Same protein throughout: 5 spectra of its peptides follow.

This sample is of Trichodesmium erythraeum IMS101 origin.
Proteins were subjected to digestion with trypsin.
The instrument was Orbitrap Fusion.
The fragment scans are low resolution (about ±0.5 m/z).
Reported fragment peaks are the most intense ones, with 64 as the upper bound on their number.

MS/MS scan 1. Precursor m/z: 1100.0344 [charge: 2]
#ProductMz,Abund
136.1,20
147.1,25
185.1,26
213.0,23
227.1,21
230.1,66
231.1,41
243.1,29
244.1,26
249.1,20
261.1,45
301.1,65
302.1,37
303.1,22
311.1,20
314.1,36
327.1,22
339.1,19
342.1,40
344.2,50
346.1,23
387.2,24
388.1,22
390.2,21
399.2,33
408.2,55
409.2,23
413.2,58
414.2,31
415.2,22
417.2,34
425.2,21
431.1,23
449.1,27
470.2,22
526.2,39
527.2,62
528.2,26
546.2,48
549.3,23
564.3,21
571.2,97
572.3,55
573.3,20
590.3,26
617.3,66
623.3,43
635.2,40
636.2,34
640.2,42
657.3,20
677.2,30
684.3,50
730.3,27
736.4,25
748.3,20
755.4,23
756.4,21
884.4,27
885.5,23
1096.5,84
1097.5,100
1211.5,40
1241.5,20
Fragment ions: {"imm. Y": 136.1, "y1": 147.1, "y2-H2O": 243.1, "y2": 261.1, "y3-H2O": 390.2, "y3": 408.2, "b4-H2O": 417.2, "b5-H2O": 546.2, "y9 2+": 549.3, "b5": 564.3, "y4": 571.2, "b6-H2O": 617.3, "b6": 635.2, "y5": 684.3, "b7-H2O": 730.3, "b7": 748.3, "y6": 755.4, "y7": 884.4, "y9": 1096.5}
Plausible peptides: {"ADFTEALQLNPDEAIYFNK": "99%"}

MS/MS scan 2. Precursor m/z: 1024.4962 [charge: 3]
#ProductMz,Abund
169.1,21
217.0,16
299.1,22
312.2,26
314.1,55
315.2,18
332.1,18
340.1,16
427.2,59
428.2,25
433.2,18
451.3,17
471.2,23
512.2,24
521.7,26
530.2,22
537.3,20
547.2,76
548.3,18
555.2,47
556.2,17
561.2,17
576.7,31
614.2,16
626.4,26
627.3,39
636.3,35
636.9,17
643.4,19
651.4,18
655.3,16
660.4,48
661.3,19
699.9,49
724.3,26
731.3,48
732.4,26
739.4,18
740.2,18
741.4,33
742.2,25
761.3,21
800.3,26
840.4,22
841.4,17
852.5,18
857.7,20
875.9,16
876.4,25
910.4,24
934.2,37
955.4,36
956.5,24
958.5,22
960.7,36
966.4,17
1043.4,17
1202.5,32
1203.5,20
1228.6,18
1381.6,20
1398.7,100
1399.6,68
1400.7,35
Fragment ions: {"b3": 314.1, "y3": 332.1, "b4": 427.2, "y4": 433.2, "y5-NH3": 530.2, "b5-H2O": 537.3, "y5": 547.2, "y5 isotope": 548.3, "b5": 555.2, "b5 isotope": 556.2, "b6": 626.4, "b12 2+": 636.3, "y6-NH3": 643.4, "y12 2+": 651.4, "y6": 660.4, "y6 isotope": 661.3, "y13 2+": 699.9, "b7-NH3": 724.3, "y7": 731.3, "y7 isotope": 732.4, "b7": 741.4, "b8": 840.4, "y16 2+": 857.7, "b9": 955.4, "b9 isotope": 956.5, "y9": 958.5, "y11": 1202.5, "y11 isotope": 1203.5, "y13": 1398.7, "y13 isotope": 1399.6}
Plausible peptides: {"SPEIQADVDSQTSSEVPVDENLAINTQGK": "99%"}

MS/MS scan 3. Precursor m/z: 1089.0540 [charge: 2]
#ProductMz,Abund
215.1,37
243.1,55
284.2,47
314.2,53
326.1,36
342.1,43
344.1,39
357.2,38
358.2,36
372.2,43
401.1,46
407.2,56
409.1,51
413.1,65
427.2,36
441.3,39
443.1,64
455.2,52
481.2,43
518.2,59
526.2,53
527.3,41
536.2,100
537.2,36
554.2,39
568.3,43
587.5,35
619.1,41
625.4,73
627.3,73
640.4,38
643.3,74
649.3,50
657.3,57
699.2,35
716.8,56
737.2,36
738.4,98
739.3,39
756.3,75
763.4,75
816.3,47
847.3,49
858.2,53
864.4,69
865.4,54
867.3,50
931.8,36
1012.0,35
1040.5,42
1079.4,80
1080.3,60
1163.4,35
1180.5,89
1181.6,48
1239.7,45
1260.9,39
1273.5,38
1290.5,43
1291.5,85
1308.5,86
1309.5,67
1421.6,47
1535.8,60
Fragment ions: {"b3": 284.2, "y3": 407.2, "b4": 413.1, "y4": 536.2, "y4 isotope": 537.2, "b6": 643.3, "y5": 649.3, "b7-H2O": 738.4, "b7-H2O isotope": 739.3, "b7": 756.3, "y6": 763.4, "y7": 864.4, "y9": 1079.4, "y10": 1180.5, "y10 isotope": 1181.6, "y11": 1308.5, "y11 isotope": 1309.5, "y12": 1421.6}
Plausible peptides: {"VALEETLIQTSQTNIEMEK": "99%"}

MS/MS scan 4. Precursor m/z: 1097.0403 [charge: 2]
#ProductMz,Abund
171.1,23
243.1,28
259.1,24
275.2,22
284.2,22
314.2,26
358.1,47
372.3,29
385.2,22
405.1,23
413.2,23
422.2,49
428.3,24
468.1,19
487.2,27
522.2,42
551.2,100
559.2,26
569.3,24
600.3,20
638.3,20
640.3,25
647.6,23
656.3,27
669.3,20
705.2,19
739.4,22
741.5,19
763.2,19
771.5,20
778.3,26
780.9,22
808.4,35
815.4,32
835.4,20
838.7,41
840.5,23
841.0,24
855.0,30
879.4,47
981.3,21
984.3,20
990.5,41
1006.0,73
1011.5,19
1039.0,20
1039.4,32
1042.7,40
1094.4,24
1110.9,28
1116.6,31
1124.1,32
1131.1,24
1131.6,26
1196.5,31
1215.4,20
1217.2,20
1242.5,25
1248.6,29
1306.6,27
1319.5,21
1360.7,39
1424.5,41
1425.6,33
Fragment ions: {"b2": 171.1, "y2": 275.2, "b3": 284.2, "a4": 385.2, "b4": 413.2, "y3": 422.2, "y4": 551.2, "b6-H2O": 638.3, "b6": 656.3, "a7": 741.5, "y6": 778.3, "y7": 879.4, "b9-NH3": 981.3, "y9": 1094.4, "y11-NH3": 1306.6, "y12": 1424.5, "y12 isotope": 1425.6}
Plausible peptides: {"VALEENLTQTSQTNIEM[+15.9949]QK": "99%"}

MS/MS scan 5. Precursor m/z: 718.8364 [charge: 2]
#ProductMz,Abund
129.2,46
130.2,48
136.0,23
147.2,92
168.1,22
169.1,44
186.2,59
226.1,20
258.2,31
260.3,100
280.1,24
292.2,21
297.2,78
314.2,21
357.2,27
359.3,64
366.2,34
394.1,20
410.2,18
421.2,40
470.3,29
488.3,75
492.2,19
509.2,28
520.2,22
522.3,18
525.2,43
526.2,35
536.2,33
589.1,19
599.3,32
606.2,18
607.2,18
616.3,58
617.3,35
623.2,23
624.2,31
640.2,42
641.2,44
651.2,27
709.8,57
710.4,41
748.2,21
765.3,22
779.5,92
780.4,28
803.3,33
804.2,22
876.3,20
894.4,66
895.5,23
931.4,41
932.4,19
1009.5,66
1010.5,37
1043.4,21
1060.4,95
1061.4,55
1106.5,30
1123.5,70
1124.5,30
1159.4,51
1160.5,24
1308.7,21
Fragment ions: {"y1-H2O": 129.2, "imm. Y": 136.0, "y1": 147.2, "b2-H2O": 168.1, "b2-NH3": 169.1, "b2": 186.2, "y2": 260.3, "b3-NH3": 297.2, "b3": 314.2, "y3": 359.3, "b4-H2O": 410.2, "y4-H2O": 470.3, "y4": 488.3, "b5-H2O": 525.2, "y5": 616.3, "b6-H2O": 640.2, "precursor-H2O 2+": 709.8, "y6": 779.5, "y6 isotope": 780.4, "b7-H2O": 803.3, "b7-H2O isotope": 804.2, "y7": 894.4, "y7 isotope": 895.5, "b8-H2O": 931.4, "b8-H2O isotope": 932.4, "y8": 1009.5, "y8 isotope": 1010.5, "b9-H2O": 1060.4, "b9-H2O isotope": 1061.4, "y9-NH3": 1106.5, "y9": 1123.5, "y9 isotope": 1124.5, "y11": 1308.7}
Plausible peptides: {"QGQNDDYQEVIK": "99%"}

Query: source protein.
Tetratricopeptide TPR_2 (Tery_3314, Q10ZA6).

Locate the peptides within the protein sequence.
VALEENLTQTSQTNIEMQK (190-208), VALEETLIQTSQTNIEMEK (224-242), SPEIQADVDSQTSSEVPVDENLAINTQGK (950-978), ADFTEALQLNPDEAIYFNK (1039-1057), QGQNDDYQEVIK (1222-1233).

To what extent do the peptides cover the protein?
Residues covered: 98; residues in the protein: 1240; coverage: 8%.